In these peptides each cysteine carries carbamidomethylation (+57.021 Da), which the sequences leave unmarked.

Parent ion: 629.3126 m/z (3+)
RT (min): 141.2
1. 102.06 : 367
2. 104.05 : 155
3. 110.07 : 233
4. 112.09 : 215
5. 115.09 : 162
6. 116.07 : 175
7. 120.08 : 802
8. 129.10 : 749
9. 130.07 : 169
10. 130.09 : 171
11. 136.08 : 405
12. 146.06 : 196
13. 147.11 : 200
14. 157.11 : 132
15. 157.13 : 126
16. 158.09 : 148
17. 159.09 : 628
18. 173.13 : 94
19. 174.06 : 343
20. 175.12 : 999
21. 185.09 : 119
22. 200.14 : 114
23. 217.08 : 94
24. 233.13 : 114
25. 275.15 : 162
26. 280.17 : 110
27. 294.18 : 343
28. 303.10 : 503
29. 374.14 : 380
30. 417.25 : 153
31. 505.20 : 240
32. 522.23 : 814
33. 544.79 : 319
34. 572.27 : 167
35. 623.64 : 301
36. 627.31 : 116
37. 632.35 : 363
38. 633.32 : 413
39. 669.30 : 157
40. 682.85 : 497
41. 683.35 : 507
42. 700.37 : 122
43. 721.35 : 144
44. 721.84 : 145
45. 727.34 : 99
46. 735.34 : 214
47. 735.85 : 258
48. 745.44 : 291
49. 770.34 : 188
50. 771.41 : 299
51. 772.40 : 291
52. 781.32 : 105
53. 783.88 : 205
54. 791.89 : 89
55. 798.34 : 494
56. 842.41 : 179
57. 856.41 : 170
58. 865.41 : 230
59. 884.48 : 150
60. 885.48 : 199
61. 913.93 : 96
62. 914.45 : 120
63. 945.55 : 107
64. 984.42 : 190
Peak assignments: y1 = 175.12, y3 = 417.25, y5 = 633.32, y8++ = 544.79, y10++ = 682.85, y12++ = 783.88, y13++ = 865.41, b4 = 522.23, b5 = 669.30, b6 = 798.34, b7 = 984.42, b9++ = 627.31, b11++ = 735.34, b12++ = 791.89, b13++ = 856.41, y1-H2O = 157.11, y1-NH3 = 158.09, y6-H2O = 771.41, y6-NH3 = 772.40, y7-H2O = 884.48, y7-NH3 = 885.48, b4-NH3 = 505.20, b6-NH3 = 781.32, p-NH3+++ = 623.64, int. SE = 217.08, imm(E) = 102.06, imm(R-NH3) = 112.09, imm(F) = 120.08, imm(Y) = 136.08, imm(W) = 159.09, y10++ isotope = 683.35, b11++ isotope = 735.85
Top candidate: RYSDFEWLRSELER
Match confidence: 0.99
Modifications: none | Mass error: +2.2 ppm | Backbone bonds with an ion: 10 of 13 | Protein match: Sorting nexin-3 (SNX3, O60493) | Precursor neutral mass: 1884.916 Da | Residues whose order the peaks leave open: S3-D4, L8-R9, S10-E11

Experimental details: The analysed material came from Homo sapiens. Experimental condition: material: primary fibroblasts; treatment: interleukin 1-beta; extract: cytoplasmic fraction; method: Q Exactive, data-dependent, label-free. The proteins were cleaved with trypsin. Fragmentation mode: HCD.